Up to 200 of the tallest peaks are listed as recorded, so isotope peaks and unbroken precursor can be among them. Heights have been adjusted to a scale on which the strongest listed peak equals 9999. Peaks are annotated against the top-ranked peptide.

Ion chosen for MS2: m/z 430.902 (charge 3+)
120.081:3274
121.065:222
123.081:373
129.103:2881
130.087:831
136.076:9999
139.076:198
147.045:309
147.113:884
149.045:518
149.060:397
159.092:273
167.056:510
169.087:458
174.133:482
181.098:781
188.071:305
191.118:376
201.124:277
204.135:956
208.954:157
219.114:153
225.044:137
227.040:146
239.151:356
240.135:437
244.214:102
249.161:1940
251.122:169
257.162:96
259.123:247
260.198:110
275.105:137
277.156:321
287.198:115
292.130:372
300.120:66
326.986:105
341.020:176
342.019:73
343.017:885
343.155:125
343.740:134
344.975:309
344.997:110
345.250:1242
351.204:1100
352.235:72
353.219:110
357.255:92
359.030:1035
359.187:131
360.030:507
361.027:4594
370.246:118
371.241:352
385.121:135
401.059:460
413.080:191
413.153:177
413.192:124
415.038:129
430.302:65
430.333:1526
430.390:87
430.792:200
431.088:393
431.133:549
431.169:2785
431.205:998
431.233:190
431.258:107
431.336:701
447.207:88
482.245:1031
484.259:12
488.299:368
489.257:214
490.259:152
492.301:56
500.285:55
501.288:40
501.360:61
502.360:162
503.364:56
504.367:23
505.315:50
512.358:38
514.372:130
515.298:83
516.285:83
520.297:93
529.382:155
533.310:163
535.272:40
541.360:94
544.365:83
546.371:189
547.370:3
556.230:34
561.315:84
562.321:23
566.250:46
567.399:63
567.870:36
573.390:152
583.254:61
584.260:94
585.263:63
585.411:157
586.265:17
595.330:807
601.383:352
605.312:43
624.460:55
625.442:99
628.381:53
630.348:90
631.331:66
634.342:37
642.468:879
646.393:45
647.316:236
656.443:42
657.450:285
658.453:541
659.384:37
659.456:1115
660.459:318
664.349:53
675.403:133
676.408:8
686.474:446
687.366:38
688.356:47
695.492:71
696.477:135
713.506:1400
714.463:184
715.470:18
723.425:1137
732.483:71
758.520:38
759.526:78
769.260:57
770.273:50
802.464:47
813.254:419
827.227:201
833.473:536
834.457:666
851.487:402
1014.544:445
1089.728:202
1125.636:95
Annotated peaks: 147.113 y1, 204.135 y2, 351.204 y3, 482.245 y4, 595.330 y5, 723.425 y6, 851.487 y7, 1014.544 y8, 277.156 b2, 129.103 y1-H2O, 130.087 y1-NH3, 834.457 y7-NH3, 249.161 a2, 257.162 internal-QK, 292.130 internal-YQ, 370.246 internal-QKI, 501.288 internal-QKIM, 520.297 internal-KIMF, 533.310 internal-LYQK, 120.081 imm F, 136.076 imm Y
Ranked matches:
  YLYQKIMFGK (prob. 99%)
Matched intensity: 42%
From protein: Pescadillo homolog (PES1, O00541)
Position in protein: 546-555
Taxon: Homo sapiens
Precursor neutral mass: 1289.684 Da
Order taken from the database: Y1-L2

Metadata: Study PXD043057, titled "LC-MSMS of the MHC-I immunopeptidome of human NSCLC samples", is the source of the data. Organism(s): Homo sapiens. Sample details: material: lung tumor tissue; clinical group: non-small cell lung carcinoma; extract: MHC class I immunoprecipitation (W6/32), eluted peptides. Sample preparation did not include digestion with a protease. For these measurements the instrument was orbitrap.